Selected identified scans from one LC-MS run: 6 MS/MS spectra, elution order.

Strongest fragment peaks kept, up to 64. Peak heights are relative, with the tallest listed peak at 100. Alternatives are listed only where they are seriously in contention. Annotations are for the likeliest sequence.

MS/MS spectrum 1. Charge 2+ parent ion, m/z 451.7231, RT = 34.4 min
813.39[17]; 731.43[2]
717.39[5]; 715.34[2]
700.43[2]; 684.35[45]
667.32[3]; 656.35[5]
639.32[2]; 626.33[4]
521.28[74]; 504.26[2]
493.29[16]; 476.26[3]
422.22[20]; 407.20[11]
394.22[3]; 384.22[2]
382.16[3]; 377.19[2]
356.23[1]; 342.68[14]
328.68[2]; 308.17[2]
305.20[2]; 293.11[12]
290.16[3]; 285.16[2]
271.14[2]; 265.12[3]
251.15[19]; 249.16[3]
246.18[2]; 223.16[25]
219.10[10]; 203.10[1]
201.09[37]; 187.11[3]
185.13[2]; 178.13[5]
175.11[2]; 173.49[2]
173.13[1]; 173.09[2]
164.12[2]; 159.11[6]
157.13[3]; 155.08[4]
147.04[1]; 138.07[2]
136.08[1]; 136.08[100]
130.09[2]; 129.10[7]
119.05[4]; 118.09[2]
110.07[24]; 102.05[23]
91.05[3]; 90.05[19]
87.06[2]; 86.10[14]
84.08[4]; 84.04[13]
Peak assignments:
90.05	y1
219.10	y2
382.16	y3
251.15	b2
308.17	b3
422.22	b4
521.28	b5
684.35	b6
342.68	b6++
813.39	b7
407.20	b7++
201.09	y2-H2O
290.16	b3-H2O
504.26	b5-NH3
667.32	b6-NH3
223.16	a2
394.22	a4
493.29	a5
656.35	a6
265.12	int YE-CO
271.14	int GNV
285.16	int IGN
293.11	int YE
384.22	int IGNV
84.04	imm. E-H2O
86.10	imm. L/I
87.06	imm. N
102.05	imm. E
110.07	imm. H
136.08	imm. Y
Possible identities:
  HIGNVYEA (prob. 0.99)
PTMs: none | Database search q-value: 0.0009 | From protein: HAUS augmin-like complex subunit 6 (HAUS6, Q7Z4H7) | Residues: 292-299 | Precursor neutral mass: 901.432 Da

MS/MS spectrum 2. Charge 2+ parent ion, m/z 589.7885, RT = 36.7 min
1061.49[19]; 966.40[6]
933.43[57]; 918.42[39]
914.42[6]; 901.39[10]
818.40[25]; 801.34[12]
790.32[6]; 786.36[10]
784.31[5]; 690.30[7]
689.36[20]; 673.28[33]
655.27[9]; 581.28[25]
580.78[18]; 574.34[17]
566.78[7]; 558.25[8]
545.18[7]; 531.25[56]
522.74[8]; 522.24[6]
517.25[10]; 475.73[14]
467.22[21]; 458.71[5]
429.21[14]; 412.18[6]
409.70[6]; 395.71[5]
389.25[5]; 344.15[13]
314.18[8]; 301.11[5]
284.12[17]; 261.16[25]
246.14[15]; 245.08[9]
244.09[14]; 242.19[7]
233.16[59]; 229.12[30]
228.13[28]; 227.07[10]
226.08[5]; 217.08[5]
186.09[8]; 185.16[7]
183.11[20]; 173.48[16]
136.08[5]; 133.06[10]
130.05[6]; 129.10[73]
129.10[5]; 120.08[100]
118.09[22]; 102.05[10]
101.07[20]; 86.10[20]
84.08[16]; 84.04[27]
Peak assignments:
118.09	y1
246.14	y2
790.32	y7
918.42	y8
261.16	b2
389.25	b3
574.34	b5
689.36	b6
818.40	b7
409.70	b7++
933.43	b8
467.22	b8++
1061.49	b9
531.25	b9++
228.13	y2-H2O
229.12	y2-NH3
344.15	y3-NH3
901.39	y8-NH3
458.71	b8-NH3++
522.24	b9-H2O++
522.74	b9-NH3++
233.16	a2
580.78	precursor-H2O++
581.28	precursor-NH3++
186.09	int GQ
217.08	int DE-CO
227.07	int DE-H2O
242.19	int LK
244.09	int QD
245.08	int DE
301.11	int GQD
314.18	int KGQ
429.21	int KGQD
84.04	imm. E-H2O
84.08	imm. K-NH3
86.10	imm. L/I
101.07	imm. Q
102.05	imm. E
120.08	imm. F
Possible identities:
  FLKGQDEDQV (prob. 0.99)
PTMs: none | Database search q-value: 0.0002 | From protein: Integrator complex subunit 6 (INTS6, Q9UL03) | Residues: 570-579 | Precursor neutral mass: 1177.562 Da

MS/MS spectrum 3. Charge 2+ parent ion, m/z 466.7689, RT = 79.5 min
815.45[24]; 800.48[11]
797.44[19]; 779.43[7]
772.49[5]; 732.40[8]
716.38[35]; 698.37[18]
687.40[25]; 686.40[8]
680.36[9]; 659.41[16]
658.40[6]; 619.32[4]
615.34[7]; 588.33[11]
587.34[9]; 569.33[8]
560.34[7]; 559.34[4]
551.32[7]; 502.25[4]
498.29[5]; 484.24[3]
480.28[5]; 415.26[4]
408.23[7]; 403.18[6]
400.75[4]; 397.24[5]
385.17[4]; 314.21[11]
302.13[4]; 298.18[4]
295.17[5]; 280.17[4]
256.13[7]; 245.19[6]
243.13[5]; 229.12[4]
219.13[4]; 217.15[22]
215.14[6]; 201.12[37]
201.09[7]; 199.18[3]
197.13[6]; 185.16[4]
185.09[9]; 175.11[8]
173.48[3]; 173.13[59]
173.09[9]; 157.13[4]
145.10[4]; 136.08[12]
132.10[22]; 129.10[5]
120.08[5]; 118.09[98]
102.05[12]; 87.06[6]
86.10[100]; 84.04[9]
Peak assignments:
118.09	y1
217.15	y2
201.12	b2
314.21	b3
415.26	b4
587.34	b6
716.38	b7
815.45	b8
397.24	b4-H2O
498.29	b5-H2O
569.33	b6-H2O
698.37	b7-H2O
797.44	b8-H2O
173.13	a2
145.10	int TA-CO
173.09	int TA
197.13	int LT-H2O
201.09	int AE
215.14	int LT
229.12	int EV
302.13	int TAE
403.18	int TTAE
84.04	imm. E-H2O
86.10	imm. L/I
102.05	imm. E
Possible identities:
  SLLTTAEVV (prob. 0.99)
PTMs: none | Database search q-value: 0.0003 | From protein: 60 kDa heat shock protein, mitochondrial (HSPD1, P10809) | Residues: 537-545 | Precursor neutral mass: 931.523 Da

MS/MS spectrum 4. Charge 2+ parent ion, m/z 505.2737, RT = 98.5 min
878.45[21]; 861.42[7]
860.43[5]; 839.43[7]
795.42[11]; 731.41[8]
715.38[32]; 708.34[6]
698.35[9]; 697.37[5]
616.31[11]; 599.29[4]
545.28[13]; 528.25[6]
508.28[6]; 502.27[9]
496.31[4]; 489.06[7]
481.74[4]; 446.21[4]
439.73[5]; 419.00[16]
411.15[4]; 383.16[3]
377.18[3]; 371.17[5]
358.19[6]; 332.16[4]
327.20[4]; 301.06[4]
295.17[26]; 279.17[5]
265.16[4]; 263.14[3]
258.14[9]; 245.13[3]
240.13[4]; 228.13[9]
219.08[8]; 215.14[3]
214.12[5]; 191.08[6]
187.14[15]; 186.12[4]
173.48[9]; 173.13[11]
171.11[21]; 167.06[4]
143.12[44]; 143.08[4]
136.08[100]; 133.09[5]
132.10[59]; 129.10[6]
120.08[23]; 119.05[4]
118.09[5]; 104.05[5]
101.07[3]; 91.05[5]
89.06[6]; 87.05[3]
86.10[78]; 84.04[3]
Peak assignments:
132.10	y1
295.17	y2
508.28	y4
839.43	y7
171.11	b2
258.14	b3
502.27	b5
616.31	b6
715.38	b7
878.45	b8
240.13	b3-H2O
371.17	b4-H2O
599.29	b6-NH3
697.37	b7-H2O
698.35	b7-NH3
860.43	b8-H2O
861.42	b8-NH3
143.12	a2
186.12	int NV-CO
191.08	int SM-CO
214.12	int NV
219.08	int SM
228.13	int LN
245.13	int ML
263.14	int VY
327.20	int LNV
332.16	int SML
377.18	int NVY
446.21	int SMLN
86.10	imm. L/I
87.05	imm. N
104.05	imm. M
136.08	imm. Y
Possible identities:
  AVSMLNVYL (prob. 0.99)
PTMs: none | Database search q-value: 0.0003 | From protein: Cytochrome c oxidase subunit 6A1, mitochondrial (COX6A1, P12074) | Residues: 51-59 | Precursor neutral mass: 1008.533 Da

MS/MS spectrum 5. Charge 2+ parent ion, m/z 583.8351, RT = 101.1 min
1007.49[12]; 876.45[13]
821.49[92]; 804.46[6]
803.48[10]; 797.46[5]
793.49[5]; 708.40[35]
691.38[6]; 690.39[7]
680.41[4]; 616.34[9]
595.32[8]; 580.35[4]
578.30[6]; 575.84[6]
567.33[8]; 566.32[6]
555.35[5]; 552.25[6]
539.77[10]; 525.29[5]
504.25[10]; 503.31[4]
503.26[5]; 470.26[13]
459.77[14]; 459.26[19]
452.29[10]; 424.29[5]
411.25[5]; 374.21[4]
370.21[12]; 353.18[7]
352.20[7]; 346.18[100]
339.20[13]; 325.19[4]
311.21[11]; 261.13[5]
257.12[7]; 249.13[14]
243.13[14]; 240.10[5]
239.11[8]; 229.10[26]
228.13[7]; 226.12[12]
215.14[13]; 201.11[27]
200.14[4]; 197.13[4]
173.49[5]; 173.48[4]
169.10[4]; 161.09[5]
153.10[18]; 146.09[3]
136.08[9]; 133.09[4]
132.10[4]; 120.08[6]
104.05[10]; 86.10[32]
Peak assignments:
249.13	y2
346.18	y3
459.26	y4
797.46	y8
257.12	b2
370.21	b3
595.32	b6
708.40	b7
821.49	b8
239.11	b2-H2O
240.10	b2-NH3
352.20	b3-H2O
353.18	b3-NH3
578.30	b6-NH3
690.39	b7-H2O
691.38	b7-NH3
803.48	b8-H2O
804.46	b8-NH3
567.33	a6
680.41	a7
793.49	a8
169.10	int PA
201.11	int PM-CO
226.12	int PAG
229.10	int PM
339.20	int QLP
452.29	int PAGIL
86.10	imm. L/I
104.05	imm. M
Possible identities:
  QQLPAGILPMV (prob. 0.99)
PTMs: none | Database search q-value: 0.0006 | From protein: Double-stranded RNA-binding protein Staufen homolog 1 (STAU1, O95793) | Residues: 411-421 | Precursor neutral mass: 1165.656 Da

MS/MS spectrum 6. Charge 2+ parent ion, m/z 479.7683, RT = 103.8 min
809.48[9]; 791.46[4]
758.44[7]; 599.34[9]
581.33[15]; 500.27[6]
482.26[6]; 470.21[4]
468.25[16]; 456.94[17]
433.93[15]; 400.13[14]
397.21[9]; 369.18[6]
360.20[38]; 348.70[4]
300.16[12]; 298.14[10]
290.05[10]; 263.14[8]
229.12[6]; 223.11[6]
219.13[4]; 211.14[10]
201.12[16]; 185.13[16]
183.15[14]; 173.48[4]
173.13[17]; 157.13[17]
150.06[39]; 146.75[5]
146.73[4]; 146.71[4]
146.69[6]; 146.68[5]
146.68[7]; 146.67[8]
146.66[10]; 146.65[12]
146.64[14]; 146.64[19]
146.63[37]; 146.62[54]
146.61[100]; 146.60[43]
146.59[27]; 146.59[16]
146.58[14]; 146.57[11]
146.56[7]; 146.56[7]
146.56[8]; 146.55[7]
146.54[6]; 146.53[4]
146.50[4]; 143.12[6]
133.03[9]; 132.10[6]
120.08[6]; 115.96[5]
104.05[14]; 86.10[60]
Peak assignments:
150.06	y1
263.14	y2
360.20	y3
185.13	b2
300.16	b3
500.27	b5
599.34	b6
809.48	b8
482.26	b5-H2O
581.33	b6-H2O
791.46	b8-H2O
157.13	a2
86.10	imm. L/I
104.05	imm. M
Possible identities:
  ALDLSVPLM (prob. 0.99)
PTMs: none | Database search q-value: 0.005 | From protein: Peptidyl-prolyl cis-trans isomerase FKBP8 (FKBP8, Q14318) | Residues: 155-163 | Precursor neutral mass: 957.522 Da

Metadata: Organism of origin: Homo sapiens. Conditions of this sample: run type: fraction series; strain: SK-N-MC expressing HLA-A*02:01; material: cells; health: Ewing sarcoma; treatment: interferon gamma; dose: 100 IU/mL; time: 24 h; extract: HLA class I peptides (bb7.2 immunoprecipitation); fraction: 2. Peptides analyzed as is, no protease digest. Spectra from Orbitrap Fusion, fragmentation method HCD.